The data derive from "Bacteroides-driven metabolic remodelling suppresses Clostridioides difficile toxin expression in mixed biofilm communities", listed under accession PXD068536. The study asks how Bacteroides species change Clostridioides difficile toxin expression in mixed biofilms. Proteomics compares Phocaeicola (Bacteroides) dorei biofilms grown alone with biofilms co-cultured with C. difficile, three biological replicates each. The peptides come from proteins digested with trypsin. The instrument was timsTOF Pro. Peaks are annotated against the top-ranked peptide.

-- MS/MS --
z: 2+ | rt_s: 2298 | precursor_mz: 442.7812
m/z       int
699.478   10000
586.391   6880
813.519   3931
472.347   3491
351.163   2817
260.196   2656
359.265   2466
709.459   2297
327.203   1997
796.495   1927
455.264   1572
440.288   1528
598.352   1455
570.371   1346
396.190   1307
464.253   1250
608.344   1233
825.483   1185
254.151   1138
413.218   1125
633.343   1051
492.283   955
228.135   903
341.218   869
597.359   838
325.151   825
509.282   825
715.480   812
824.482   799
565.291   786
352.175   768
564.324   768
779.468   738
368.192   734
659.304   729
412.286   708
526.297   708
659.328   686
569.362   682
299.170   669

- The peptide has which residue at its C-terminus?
  Lysine (K)

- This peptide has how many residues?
  A total of 8 residues.

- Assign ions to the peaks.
  260.20 -> y2 +LK | 359.27 -> y3 +V | 472.35 -> y4 +I | 586.39 -> y5 +N | 699.48 -> y6 +L | 813.52 -> y7 +N | 299.17 -> b3 +ANL | 413.22 -> b4 +N | 526.30 -> b5 +I | 569.36 -> y5-NH3 | 796.50 -> y7-NH3 | 396.19 -> b4-NH3 | 608.34 -> b6-NH3 | 228.14 -> internal NL | 327.20 -> internal NIV | 341.22 -> internal LNI | 440.29 -> internal LNIV

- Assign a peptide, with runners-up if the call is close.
  ANLNIVLK - 0.99

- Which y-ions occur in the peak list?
  y2, y3, y4, y5, y6 and y7.